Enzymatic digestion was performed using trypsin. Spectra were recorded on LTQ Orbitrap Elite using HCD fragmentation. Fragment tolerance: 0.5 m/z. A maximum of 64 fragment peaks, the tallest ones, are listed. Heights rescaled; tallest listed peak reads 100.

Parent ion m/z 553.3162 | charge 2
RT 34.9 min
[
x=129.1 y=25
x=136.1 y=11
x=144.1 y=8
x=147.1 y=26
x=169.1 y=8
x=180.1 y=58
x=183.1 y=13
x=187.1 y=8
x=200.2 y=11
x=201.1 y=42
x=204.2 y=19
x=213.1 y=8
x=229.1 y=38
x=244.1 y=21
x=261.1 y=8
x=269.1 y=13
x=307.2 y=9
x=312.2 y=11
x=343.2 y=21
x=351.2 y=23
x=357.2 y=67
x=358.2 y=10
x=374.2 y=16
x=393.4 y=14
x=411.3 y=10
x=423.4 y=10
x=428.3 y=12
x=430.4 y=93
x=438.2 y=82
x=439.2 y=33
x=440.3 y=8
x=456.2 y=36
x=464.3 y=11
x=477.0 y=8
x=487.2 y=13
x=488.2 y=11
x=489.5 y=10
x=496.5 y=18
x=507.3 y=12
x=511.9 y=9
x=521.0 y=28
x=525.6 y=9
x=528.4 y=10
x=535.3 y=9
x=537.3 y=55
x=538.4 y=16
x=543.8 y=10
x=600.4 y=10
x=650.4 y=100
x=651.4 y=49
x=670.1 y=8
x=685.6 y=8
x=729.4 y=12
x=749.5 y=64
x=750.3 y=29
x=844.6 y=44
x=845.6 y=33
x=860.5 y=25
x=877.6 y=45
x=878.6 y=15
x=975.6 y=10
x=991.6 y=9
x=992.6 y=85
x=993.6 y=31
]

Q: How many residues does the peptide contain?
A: 10 residues in total.

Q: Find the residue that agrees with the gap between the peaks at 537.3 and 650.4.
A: The gap equals 113.1 and corresponds to leucine or isoleucine (L/I), which has a residue mass of 113.1.

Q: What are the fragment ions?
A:
y6+ 650.4
y9+ 992.6
y4+ 438.2
b3+ 357.2
y7+ 749.5
y5+ 537.3
y6+ isotope 651.4
y8+ 877.6
a2+ 201.1
b2+ 229.1
b4+ 456.2
y4+ isotope 439.2
y9+ isotope 993.6
y7+ isotope 750.3
y1+ 147.1
y1-H2O+ 129.1
y8-NH3+ 860.5
y3+ 351.2
y2+ 204.2
y5+ isotope 538.4
y8+ isotope 878.6
y5++ 269.1
a4+ 428.3
b3+ isotope 358.2
y2-NH3+ 187.1

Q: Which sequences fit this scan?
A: IDQVLVSFGK (confident)

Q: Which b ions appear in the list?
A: b2, b3 and b4.

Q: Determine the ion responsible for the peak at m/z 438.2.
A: For m/z 438.2, the assignment is y4+: the last 4 residues (SFGK), charge 1+.